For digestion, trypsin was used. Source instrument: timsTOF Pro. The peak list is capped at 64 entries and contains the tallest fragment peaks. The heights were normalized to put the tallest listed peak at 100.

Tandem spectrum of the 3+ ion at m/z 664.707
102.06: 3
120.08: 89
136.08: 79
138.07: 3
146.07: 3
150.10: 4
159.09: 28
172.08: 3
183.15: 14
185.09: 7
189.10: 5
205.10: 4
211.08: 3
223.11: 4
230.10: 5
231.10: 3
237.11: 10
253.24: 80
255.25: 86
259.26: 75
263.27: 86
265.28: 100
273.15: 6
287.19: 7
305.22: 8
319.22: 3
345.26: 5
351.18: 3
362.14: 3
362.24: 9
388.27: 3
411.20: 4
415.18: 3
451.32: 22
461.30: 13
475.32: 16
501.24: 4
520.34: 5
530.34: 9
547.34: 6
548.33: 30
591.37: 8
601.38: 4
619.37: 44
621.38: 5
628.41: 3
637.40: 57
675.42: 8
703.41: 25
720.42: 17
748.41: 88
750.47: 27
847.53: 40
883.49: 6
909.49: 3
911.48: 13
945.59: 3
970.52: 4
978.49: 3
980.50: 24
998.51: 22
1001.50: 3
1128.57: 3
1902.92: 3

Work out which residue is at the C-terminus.
That is lysine (K).

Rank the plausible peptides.
1. (+304.21)-GVSAEYSFPIWK(+304.21) (0.99)

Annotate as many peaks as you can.
ion	m/z
immonium E	102.06
immonium F	120.08
immonium Y	136.08
immonium W	159.09
y1	451.32
b2	461.30
a3	520.34
b3	548.33
a4	591.37
b4	619.37
y2	637.40
a5	720.42
b5	748.41
y3	750.47
y4	847.53
b6	911.48
a7	970.52
b7-18	980.50
b7	998.51

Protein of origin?
Sorting and assembly machinery component 50 homolog (Samm50, A0A9J7JBV5), residues 210 to 221 (shared; other genes: 1).

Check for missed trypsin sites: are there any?
No missed cleavages.

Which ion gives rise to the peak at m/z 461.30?
You are looking at b2 at m/z 461.30, which corresponds to the first 2 residues (GV), charge 1+.